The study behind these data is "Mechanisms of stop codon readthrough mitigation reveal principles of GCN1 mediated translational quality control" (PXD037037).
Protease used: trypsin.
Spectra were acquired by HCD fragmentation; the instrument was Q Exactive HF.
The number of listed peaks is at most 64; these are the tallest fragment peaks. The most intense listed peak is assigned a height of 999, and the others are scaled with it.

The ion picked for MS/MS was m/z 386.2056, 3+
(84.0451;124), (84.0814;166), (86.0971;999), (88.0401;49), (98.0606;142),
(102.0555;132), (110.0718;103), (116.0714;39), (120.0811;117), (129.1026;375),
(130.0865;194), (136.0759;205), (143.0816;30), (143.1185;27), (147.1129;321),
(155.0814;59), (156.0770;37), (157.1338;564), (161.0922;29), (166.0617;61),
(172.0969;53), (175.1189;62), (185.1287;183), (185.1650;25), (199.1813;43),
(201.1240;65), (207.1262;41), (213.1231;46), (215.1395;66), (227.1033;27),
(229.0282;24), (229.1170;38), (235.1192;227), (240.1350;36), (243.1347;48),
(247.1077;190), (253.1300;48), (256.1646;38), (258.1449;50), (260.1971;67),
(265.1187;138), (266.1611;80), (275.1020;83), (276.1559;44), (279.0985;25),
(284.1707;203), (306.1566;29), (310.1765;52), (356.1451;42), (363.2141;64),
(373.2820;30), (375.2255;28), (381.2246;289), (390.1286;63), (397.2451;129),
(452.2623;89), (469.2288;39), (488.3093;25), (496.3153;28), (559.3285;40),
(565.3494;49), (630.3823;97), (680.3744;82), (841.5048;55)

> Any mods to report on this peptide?
The answer is no.

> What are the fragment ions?
147.1129 = y1 +K, 284.1707 = y2 +H, 381.2246 = y3 +P, 452.2623 = y4 +A, 565.3494 = y5 +L, 680.3744 = y6 +D, 185.1287 = b2 +AI, 129.1026 = y1-H2O, 130.0865 = y1-NH3, 266.1611 = y2-H2O, 363.2141 = y3-H2O, 157.1338 = a2, 201.1240 = int DL-CO, 207.1262 = int PH-CO, 215.1395 = int IE-CO, 229.1170 = int DL, 235.1192 = int PH, 243.1347 = int IE, 279.0985 = int YD, 306.1566 = int APH, 84.0451 = imm(E-H2O), 84.0814 = imm(K-NH3), 86.0971 = imm(L/I), 88.0401 = imm(D), 102.0555 = imm(E), 110.0718 = imm(H), 136.0759 = imm(Y)

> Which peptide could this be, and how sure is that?
* AIEYDLAPHK (prob. 99%)